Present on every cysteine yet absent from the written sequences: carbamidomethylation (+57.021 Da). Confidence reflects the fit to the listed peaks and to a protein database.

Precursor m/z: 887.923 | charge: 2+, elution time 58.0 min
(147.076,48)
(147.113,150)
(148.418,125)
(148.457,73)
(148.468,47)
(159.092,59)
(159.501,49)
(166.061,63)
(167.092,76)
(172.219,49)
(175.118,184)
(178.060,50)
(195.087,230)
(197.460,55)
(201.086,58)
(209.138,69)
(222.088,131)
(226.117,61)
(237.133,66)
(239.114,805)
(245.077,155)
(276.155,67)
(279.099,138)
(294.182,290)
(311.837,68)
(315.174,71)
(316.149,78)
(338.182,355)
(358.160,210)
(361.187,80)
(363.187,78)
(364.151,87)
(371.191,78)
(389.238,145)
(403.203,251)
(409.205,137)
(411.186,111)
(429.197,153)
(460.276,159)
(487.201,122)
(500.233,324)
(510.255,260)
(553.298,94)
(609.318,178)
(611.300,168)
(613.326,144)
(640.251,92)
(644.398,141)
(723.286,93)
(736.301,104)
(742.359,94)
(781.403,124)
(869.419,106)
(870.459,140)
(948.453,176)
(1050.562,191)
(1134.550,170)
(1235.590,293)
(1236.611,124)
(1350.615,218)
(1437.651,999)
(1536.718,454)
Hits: {"THVSDTSVVLSMDNNR": "99%"}
Mods: none
Cleavages seen: 9 of 15
Order taken from the database: T1-H2, S7-V8, V9-L10, S11-D13
Identified fragments:
y1 175.118
y3 403.203
y6 736.301
y8 948.453
y10 1134.550
y11 1235.590
y12 1350.615
y13 1437.651
y14 1536.718
b2 239.114
b3 338.182
int(HV-CO) 209.138
int(HV) 237.133

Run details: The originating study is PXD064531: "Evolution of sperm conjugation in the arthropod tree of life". Conditions of this sample: organism: Cuerna striata; material: spermatostyles (pooled from several males); extract: SDS-PAGE gel slice, in-gel tryptic digest; fraction: gel slice 4. Cleavage enzyme: trypsin. The instrument was Orbitrap Fusion Lumos.